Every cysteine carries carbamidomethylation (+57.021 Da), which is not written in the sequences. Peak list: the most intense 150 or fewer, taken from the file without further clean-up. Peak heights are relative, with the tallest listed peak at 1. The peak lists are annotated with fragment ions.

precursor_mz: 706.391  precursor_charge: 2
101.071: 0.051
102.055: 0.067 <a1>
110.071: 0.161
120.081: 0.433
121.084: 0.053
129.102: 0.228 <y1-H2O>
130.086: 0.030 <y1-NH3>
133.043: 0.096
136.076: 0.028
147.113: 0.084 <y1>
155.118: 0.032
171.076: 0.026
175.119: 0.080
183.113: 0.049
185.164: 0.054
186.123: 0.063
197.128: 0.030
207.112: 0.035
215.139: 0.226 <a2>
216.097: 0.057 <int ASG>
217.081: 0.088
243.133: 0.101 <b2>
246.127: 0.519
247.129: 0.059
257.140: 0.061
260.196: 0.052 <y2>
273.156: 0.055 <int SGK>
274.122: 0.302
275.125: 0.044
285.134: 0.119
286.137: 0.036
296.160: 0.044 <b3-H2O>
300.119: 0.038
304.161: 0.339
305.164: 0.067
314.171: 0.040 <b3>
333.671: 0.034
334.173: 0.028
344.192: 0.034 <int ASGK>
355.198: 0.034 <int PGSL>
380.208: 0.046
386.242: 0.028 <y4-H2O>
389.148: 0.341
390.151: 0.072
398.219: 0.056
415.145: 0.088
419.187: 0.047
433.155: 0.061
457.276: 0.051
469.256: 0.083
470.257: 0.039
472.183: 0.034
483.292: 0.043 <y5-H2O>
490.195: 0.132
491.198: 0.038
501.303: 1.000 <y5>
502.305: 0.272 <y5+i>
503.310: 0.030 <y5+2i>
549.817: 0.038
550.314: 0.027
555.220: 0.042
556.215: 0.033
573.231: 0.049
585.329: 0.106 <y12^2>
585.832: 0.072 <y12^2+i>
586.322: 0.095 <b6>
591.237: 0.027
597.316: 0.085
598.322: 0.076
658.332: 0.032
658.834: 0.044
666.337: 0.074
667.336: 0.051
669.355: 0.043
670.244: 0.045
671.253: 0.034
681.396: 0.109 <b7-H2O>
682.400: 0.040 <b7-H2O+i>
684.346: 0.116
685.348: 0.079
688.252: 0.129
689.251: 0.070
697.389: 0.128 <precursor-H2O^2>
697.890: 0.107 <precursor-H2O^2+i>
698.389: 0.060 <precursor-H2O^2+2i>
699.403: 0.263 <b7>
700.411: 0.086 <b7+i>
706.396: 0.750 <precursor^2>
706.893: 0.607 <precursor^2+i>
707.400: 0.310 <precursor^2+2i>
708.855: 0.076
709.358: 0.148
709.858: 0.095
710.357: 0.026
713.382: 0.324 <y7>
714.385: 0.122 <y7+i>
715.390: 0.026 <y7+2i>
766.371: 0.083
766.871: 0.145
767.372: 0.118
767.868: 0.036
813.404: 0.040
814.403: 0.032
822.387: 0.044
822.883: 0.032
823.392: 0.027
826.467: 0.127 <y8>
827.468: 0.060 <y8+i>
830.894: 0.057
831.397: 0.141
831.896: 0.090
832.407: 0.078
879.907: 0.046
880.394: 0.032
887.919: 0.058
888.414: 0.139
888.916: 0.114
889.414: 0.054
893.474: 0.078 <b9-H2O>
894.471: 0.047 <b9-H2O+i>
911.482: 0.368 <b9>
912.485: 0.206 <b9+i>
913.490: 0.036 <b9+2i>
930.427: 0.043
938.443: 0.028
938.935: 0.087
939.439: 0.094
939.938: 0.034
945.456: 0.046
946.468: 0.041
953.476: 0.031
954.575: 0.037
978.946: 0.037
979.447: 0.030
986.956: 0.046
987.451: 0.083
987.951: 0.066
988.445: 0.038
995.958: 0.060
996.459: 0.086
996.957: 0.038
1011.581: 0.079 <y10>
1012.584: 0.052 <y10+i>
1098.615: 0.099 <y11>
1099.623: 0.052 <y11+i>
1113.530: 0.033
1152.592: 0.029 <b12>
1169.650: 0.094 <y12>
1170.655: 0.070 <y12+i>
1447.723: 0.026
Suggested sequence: EIASGKIPDPGSLK [near certain, 99%]
Molecular formula: C62H106N16O21 | Calculated monoisotopic mass: 1410.7718 Da | Matched intensity: 47% | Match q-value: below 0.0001
Looks chimeric with: HFLAQSFNTNEDTAEKLRSPDDER, 4+, precursor 705.83. Ions: y1 175.119 | b2 285.134 | y2 304.161 | b3 398.219 | y3 419.187 | b4 469.256 | b5 597.316 | b6 684.346 | b8 945.456

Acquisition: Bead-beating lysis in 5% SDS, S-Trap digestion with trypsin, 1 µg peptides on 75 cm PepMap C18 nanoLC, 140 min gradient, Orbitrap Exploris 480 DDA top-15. Sample conditions: material: tempeh; extract: SDS lysate, S-Trap tryptic peptides. Digestion of the proteins employed trypsin. MS instrument: Orbitrap Exploris 480 | fragmentation: HCD.